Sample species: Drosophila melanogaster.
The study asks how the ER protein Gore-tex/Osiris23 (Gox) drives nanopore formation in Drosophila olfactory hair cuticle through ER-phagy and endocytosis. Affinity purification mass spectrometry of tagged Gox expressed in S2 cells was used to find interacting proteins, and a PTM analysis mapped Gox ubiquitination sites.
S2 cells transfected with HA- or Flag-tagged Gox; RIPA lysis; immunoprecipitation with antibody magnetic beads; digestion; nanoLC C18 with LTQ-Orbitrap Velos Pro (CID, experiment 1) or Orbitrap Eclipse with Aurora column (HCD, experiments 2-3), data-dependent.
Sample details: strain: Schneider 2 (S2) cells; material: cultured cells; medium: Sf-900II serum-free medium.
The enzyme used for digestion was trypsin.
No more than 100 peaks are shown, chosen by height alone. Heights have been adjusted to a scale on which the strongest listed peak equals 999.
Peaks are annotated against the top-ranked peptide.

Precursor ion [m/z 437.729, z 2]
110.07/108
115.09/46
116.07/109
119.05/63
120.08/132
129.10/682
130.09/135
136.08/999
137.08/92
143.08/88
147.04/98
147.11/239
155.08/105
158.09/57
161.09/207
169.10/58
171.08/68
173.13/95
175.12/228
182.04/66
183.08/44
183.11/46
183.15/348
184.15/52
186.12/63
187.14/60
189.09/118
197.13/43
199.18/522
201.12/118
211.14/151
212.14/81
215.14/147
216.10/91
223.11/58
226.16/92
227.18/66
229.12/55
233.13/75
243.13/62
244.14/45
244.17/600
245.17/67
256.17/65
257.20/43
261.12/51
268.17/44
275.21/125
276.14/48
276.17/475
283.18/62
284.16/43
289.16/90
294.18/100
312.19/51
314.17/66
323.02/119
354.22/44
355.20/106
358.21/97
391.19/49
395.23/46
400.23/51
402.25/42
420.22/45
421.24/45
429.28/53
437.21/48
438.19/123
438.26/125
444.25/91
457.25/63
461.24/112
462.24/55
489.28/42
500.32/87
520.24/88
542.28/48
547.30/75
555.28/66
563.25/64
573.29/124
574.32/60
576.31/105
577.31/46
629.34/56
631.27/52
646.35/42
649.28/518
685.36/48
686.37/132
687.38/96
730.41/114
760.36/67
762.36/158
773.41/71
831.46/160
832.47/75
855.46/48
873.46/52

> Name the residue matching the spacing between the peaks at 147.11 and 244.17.
The difference is 97.06, which corresponds to proline (P), residue mass 97.05.

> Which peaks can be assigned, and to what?
129.10 y1-H2O; 130.09 y1-NH3; 147.11 y1; 161.09 a2; 171.08 b2-H2O; 189.09 b2; 226.16 y2-H2O; 244.17 y2; 245.17 y2 13C; 284.16 b3-H2O; 355.20 y3-H2O; 444.25 y4; 555.28 y5-H2O; 573.29 y5; 686.37 y6; 687.38 y6 13C; 773.41 y7

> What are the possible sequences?
TSLEAEPK
Confidence: 99%

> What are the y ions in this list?
y1, y2, y4, y5, y6 and y7.

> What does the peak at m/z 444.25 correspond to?
m/z: 444.25 | Ion: y4 | Description: the last 4 residues (AEPK), charge 1+